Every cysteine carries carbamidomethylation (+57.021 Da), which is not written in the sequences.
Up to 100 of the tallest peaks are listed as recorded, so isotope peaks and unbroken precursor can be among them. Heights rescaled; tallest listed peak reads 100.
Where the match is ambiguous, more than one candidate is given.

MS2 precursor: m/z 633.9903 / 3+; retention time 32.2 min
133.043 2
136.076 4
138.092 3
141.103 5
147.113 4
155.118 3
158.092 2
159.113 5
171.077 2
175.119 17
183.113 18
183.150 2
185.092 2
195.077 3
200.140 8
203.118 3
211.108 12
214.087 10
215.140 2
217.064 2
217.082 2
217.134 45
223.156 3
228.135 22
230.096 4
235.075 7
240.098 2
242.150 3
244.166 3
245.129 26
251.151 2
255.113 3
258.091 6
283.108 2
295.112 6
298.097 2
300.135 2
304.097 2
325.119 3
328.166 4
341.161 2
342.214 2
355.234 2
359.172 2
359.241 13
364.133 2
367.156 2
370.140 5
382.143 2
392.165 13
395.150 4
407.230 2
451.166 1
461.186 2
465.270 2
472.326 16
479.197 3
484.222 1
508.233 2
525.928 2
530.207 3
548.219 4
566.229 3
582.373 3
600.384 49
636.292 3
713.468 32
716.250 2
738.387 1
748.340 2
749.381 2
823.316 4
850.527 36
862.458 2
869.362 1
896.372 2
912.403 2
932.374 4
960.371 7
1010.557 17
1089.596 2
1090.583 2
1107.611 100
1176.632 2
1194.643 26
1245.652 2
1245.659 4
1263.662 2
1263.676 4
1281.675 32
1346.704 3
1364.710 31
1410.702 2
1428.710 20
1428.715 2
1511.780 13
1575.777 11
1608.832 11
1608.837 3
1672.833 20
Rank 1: INPFM(ox)SSPCHIQIIAR
Conf.: high, 99%
Next best: nothing close
Monoisotopic mass: 1898.9495 Da | Precursor mass error: -0.2 ppm | Intensity explained: 80% | Bonds covered: 13 of 15 | Organism: Plasmodium falciparum
What each peak is: 175.119 [y1], 359.241 [y3], 472.326 [y4], 600.384 [y5], 713.468 [y6], 850.527 [y7], 1010.557 [y8], 1107.611 [y9], 1194.643 [y10], 1281.675 [y11], 1428.710 [y12], 1575.777 [y13], 525.928 [y13³⁺], 1672.833 [y14], 228.135 [b2], 158.092 [y1-NH3], 342.214 [y3-NH3], 1090.583 [y9-NH3], 1176.632 [y10-H2O], 1263.662 [y11-H2O], 1364.710 [y12-CH4SO], 1410.702 [y12-H2O], 1511.780 [y13-CH4SO], 1608.832 [y14-CH4SO], 211.108 [b2-NH3], 200.140 [a2], 185.092 [SP internal], 217.064 [M(ox)S-H2O internal], 217.134 [PF-CO internal], 223.156 [HI-CO internal], 230.096 [PC-CO internal], 235.075 [M(ox)S internal], 242.150 [IQ internal], 245.129 [PF internal], 251.151 [HI internal], 258.091 [PC internal], 295.112 [FM(ox) internal], 298.097 [CH internal], 355.234 [IQI internal], 359.172 [NPF internal], 364.133 [FM(ox)S-H2O internal], 382.143 [FM(ox)S internal], 392.165 [PFM(ox) internal], 395.150 [PCH internal], 479.197 [PFM(ox)S internal], 508.233 [PCHI internal], 566.229 [PFM(ox)SS internal], 636.292 [PCHIQ internal], 749.381 [PCHIQI internal], 133.043 [imm(C(cam))]

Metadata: This one is from Plasmodium falciparum 3D7. Sample conditions: strain: 3D7; genotype: PfMed31 HA-tagged; treatment: bait: PfMed31-HA. Digestion was done with trypsin. The spectra were recorded on Q Exactive.